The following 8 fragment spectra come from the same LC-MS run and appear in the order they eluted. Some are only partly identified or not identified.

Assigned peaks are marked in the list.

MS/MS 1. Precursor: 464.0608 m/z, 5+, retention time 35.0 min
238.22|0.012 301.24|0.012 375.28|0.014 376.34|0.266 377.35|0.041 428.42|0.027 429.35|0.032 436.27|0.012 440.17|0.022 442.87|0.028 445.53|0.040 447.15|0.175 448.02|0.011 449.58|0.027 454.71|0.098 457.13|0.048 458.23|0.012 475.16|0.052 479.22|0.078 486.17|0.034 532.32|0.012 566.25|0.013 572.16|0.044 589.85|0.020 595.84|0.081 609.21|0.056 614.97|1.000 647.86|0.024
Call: no reliable match

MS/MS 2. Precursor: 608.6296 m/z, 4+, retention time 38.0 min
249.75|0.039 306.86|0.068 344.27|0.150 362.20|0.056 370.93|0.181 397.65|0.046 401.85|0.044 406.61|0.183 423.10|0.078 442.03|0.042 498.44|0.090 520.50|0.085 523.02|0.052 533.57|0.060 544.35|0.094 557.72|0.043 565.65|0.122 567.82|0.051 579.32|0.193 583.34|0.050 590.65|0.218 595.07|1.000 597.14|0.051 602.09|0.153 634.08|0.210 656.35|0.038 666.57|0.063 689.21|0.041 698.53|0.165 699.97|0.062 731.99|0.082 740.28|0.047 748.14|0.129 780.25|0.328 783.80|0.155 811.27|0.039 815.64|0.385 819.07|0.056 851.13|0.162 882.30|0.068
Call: not identified

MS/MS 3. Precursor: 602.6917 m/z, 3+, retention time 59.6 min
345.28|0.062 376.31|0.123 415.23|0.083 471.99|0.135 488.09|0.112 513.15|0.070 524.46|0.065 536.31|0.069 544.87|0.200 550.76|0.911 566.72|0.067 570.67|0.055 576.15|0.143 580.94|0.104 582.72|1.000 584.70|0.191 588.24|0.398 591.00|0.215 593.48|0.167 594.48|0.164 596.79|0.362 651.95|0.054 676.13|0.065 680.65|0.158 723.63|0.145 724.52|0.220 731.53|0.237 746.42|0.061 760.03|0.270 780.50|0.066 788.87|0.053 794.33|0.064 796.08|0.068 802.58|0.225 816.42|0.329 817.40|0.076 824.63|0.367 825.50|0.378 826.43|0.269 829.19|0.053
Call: no peptide assigned

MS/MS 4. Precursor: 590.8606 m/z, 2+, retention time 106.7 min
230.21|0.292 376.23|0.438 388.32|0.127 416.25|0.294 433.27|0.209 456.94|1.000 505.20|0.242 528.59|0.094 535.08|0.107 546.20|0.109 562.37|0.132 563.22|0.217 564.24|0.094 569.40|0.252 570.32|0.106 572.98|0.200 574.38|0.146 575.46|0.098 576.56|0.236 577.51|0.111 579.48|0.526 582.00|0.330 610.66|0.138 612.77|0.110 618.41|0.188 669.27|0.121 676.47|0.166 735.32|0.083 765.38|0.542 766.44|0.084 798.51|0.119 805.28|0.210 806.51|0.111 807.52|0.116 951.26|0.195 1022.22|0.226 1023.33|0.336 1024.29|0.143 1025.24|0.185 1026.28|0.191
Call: no peptide assigned

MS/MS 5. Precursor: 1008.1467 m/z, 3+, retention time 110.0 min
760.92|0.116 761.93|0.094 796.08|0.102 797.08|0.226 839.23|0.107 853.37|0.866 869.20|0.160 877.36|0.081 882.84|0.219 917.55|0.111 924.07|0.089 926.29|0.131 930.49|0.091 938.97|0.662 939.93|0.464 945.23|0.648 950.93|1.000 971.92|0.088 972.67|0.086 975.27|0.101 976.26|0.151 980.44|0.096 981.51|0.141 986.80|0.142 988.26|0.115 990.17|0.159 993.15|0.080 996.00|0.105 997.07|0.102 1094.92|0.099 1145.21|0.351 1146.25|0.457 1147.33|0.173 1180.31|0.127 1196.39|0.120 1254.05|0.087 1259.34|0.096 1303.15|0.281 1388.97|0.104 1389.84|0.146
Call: not identified

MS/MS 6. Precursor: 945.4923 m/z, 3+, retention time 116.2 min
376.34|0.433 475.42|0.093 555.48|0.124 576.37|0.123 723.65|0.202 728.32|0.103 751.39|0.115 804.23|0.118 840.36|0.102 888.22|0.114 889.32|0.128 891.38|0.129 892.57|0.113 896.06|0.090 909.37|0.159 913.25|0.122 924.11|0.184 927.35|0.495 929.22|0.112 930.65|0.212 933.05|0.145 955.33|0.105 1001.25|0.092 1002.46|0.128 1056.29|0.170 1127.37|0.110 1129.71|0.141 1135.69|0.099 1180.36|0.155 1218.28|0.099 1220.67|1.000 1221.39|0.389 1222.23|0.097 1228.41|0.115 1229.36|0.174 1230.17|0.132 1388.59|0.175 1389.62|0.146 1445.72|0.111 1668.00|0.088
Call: unknown

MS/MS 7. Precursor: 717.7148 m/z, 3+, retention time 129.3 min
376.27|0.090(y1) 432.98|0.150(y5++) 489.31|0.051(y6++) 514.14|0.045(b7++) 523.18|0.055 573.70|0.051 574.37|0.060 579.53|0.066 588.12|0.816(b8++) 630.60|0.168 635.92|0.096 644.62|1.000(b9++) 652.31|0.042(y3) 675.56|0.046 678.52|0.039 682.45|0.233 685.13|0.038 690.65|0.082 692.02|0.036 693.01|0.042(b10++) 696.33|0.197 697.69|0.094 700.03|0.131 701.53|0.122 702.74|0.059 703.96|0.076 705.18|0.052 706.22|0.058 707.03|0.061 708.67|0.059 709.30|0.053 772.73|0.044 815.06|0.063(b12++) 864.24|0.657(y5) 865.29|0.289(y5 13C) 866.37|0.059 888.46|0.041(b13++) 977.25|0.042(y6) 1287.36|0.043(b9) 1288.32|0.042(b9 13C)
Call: [TMT6plex]-SHSPFQNFIPDEFK[TMT6plex], probability 0.90
Error: +1.1 ppm; From protein: Centrosome-associated protein ALMS1 (ALMS1, Q8TCU4)

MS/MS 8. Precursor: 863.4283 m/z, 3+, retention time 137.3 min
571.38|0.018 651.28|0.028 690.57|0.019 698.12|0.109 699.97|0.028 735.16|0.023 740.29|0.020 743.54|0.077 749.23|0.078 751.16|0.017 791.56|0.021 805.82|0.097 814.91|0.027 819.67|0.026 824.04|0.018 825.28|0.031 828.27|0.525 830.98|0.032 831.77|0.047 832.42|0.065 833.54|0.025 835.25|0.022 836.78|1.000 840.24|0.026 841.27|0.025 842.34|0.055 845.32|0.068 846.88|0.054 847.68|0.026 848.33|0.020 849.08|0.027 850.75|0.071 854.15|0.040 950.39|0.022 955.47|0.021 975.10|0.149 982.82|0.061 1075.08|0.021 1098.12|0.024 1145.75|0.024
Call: unassigned

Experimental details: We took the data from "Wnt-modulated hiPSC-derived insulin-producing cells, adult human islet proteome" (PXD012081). The biological material was derived from Homo sapiens. The protease used was trypsin. For these measurements the instrument was Orbitrap Fusion and fragmentation was done by CID. MS2 resolution: low (0.5 m/z tolerance).